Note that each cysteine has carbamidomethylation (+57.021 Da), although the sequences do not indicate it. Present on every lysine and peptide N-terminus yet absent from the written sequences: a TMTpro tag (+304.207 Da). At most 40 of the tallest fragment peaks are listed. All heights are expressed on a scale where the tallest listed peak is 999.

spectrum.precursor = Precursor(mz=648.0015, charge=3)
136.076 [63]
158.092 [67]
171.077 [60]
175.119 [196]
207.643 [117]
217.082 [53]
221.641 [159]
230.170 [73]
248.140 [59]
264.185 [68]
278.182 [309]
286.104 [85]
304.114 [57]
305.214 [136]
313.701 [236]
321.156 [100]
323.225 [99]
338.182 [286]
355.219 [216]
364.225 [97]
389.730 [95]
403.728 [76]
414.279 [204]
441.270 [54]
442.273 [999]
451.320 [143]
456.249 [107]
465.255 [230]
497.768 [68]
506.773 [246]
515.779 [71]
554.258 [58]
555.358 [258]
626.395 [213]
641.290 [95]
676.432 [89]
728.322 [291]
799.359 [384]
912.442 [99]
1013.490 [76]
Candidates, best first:
- HLATSDTLASSSEYR, probability 99%
PTMs: only the fixed ones | Elemental formula: C76[13C]7H133N21[15N]2O30 | Precursor mass error: +3.2 ppm | Intensity explained: 84% | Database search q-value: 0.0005 | Protein's organism: Mus musculus | Residues the ladder does not order: S5-D6, S12-E13
What each peak is: {"y1": 175.12, "y2": 338.18, "y4": 554.26, "y5": 641.29, "y6": 728.32, "y7": 799.36, "y8": 912.44, "y9": 1013.49, "b1": 442.27, "b1++": 221.64, "b2": 555.36, "b2++": 278.18, "b3": 626.40, "b3++": 313.70, "b4++": 364.23, "b6++": 465.26, "b7++": 515.78, "y1-NH3": 158.09, "y2-NH3": 321.16, "b4-H2O++": 355.22, "b6-H2O++": 456.25, "b7-H2O++": 506.77, "a1": 414.28, "DT internal": 217.08, "TSD-H2O internal": 286.10, "TSD internal": 304.11, "immonium Y": 136.08, "tag ion": 305.21}

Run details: Source organism: Mus musculus. Experimental condition: run type: fraction series; material: leukemia cells from xenograft; health: CRLF2-rearranged Ph-like B-cell acute lymphoblastic leukemia; treatment: ruxolitinib in vivo; extract: TiO2 phosphopeptide enrichment; mixed channels: ruxolitinib 0, 3, 7, 28, 56 days in two xenograft models; fraction: 18. The proteins were cleaved with trypsin. Instrument = Q Exactive HF; fragmentation = HCD.